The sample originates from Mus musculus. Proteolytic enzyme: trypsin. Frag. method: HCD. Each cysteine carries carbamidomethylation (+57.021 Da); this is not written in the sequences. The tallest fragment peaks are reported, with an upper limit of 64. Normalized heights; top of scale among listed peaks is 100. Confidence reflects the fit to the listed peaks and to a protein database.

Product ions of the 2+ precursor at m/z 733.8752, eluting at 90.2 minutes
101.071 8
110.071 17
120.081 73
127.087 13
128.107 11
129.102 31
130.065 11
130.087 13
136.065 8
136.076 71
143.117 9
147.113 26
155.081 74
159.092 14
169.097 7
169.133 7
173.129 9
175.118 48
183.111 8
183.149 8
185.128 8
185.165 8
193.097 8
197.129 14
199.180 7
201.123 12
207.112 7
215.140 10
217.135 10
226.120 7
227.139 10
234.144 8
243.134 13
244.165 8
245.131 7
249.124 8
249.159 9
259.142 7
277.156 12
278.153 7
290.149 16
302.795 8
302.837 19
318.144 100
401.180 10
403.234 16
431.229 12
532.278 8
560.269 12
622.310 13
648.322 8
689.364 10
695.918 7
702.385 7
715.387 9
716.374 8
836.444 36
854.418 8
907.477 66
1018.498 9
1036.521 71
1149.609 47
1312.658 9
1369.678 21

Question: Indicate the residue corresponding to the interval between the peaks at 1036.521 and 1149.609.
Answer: They sit 113.088 apart, and that matches leucine or isoleucine (L/I) (residue mass 113.084).

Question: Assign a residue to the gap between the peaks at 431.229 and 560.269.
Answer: The gap comes to 129.040. The residue that fits is glutamate (E), residue mass 129.043.

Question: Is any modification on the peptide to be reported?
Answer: No, none to report.

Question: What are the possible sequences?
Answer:
1) PGYLEATLNWFR 0.99

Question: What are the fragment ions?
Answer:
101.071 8 ?
110.071 17 ?
120.081 73 Imm-F
127.087 13 a2
128.107 11 ?
129.102 31 ?
130.065 11 ?
130.087 13 ?
136.065 8 ?
136.076 71 Imm-Y
143.117 9 ?
147.113 26 ?
155.081 74 b2
159.092 14 Imm-W
169.097 7 ?
169.133 7 ?
173.129 9 ?
175.118 48 y1
183.111 8 ?
183.149 8 ?
185.128 8 ?
185.165 8 ?
193.097 8 ?
197.129 14 internal-TL-H2O
199.180 7 ?
201.123 12 ?
207.112 7 ?
215.140 10 internal-TL
217.135 10 ?
226.120 7 ?
227.139 10 ?
234.144 8 ?
243.134 13 internal-LE
244.165 8 ?
245.131 7 ?
249.124 8 ?
249.159 9 internal-YL-CO
259.142 7 ?
277.156 12 internal-YL
278.153 7 ?
290.149 16 a3
302.795 8 ?
302.837 19 ?
318.144 100 b3
401.180 10 ?
403.234 16 a4
431.229 12 b4
532.278 8 a5
560.269 12 b5
622.310 13 y4
648.322 8 y10-NH3^2
689.364 10 ?
695.918 7 ?
702.385 7 ?
715.387 9 ?
716.374 8 ?
836.444 36 y6
854.418 8 ?
907.477 66 y7
1018.498 9 y8-H2O
1036.521 71 y8
1149.609 47 y9
1312.658 9 y10
1369.678 21 y11

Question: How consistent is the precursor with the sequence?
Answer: Using the theoretical m/z of 733.8750, one obtains an error of +0.3 ppm.

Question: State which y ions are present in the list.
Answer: y1, y4, y6, y7, y8, y9, y10 and y11.

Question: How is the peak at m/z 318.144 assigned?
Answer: That peak, m/z 318.144, is b3: the first 3 residues (PGY), charge 1+.

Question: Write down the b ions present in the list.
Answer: b2, b3, b4 and b5.